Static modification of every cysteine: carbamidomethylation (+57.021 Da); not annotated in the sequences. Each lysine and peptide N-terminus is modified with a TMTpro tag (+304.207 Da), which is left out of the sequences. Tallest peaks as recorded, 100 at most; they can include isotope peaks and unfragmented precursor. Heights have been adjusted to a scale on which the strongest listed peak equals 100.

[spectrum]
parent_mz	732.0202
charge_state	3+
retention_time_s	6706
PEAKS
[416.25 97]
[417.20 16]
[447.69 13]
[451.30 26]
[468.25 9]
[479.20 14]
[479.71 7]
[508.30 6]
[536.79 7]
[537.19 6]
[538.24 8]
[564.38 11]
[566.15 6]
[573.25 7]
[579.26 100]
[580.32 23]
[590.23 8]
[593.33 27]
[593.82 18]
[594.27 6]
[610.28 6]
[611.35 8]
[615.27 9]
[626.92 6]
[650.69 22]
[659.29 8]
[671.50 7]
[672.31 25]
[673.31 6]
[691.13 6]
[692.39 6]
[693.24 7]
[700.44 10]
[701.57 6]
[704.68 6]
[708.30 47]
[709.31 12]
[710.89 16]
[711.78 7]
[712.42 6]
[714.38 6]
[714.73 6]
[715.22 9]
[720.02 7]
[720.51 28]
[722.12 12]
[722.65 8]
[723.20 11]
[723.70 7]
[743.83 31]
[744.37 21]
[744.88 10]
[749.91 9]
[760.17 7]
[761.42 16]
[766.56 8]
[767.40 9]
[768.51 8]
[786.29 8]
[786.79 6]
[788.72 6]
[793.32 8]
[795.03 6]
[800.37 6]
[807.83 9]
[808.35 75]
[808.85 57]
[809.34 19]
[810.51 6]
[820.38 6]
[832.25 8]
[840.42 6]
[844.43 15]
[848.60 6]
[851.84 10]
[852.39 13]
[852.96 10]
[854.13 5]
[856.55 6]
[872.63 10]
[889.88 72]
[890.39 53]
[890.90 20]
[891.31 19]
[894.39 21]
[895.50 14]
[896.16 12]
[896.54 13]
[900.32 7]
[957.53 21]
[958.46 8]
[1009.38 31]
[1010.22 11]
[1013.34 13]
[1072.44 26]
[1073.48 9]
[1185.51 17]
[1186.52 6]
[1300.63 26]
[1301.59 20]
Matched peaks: 416.25 = y4, 579.26 = y5, 708.30 = y6, 894.39 = y7, 447.69 = y7²⁺, 1009.38 = y8, 468.25 = b1, 672.31 = b3, 844.43 = b5, 957.53 = b6, 1072.44 = b7, 1185.51 = b8, 593.33 = b8²⁺, 1300.63 = b9, 743.83 = b10²⁺, 808.35 = b11²⁺, 889.88 = b12²⁺, 417.20 = y4 iso1, 580.32 = y5 iso1, 673.31 = b3 iso1, 709.31 = y6 iso1, 895.50 = y7 iso1, 958.46 = b6 iso1, 1010.22 = y8 iso1, 1073.48 = b7 iso1, 1186.52 = b8 iso1, 1301.59 = b9 iso1
Proposed peptides:
1) YGFDGLDLDWEYPGSR: 99%
Calculated monoisotopic mass: 2193.0339 Da
Precursor mass error: +2.2 ppm
Share of listed intensity explained: 49%
Neutral mass: 2193.039 Da
Residues whose order the peaks leave open: G2-F3, D4-G5, P13-R16

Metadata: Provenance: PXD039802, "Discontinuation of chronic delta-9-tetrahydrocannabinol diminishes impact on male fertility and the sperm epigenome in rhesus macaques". The sample originates from Macaca mulatta. Sample conditions: run type: fraction series; material: seminal fluid; mixed conditions: pre-THC, moderate THC, heavy THC and post-discontinuation samples plus pooled reference. The protease here was trypsin. Spectra were acquired on Orbitrap Fusion. The fragment scans are low resolution (about ±0.5 m/z).